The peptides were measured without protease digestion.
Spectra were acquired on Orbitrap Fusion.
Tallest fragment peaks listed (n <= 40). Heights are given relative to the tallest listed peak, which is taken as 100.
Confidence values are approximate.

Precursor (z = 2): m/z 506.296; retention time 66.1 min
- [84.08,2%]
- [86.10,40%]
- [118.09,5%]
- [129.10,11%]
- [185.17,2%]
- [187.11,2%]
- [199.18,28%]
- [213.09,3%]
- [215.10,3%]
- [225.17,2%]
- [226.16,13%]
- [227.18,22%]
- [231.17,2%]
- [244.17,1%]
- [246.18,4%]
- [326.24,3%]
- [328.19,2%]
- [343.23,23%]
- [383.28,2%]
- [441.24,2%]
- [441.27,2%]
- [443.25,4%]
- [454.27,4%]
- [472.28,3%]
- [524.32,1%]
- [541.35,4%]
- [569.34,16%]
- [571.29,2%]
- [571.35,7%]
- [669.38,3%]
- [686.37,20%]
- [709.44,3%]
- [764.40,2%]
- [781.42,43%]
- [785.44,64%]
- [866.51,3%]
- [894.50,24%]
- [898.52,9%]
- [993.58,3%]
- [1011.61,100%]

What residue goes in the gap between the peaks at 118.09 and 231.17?
Between the peaks lies a gap of 113.08, matching leucine or isoleucine (L/I), for which the residue mass is 113.08.

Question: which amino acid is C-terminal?
Valine, written V.

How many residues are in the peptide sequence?
9 amino acid residues.

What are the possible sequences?
RLIGEPDLV (confidence 0.99)

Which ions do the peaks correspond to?
b7 at 781.42; imm L/I at 86.10; b8 at 894.50; b5 at 569.34; y1 at 118.09; a5 at 541.35; y4 at 443.25; a8 at 866.51; y2 at 231.17; b3 at 383.28; b7-NH3 at 764.40; y3-H2O at 328.19
Likely co-fragmented peptide: LLVDVEPKV, 2+, precursor 506.31. Ions: b2 at 227.18; y2 at 246.18; b3 at 326.24; y3 at 343.23; b4 at 441.27; y4 at 472.28; y5 at 571.35; b6 at 669.38; y6 at 686.37; y7 at 785.44; y8 at 898.52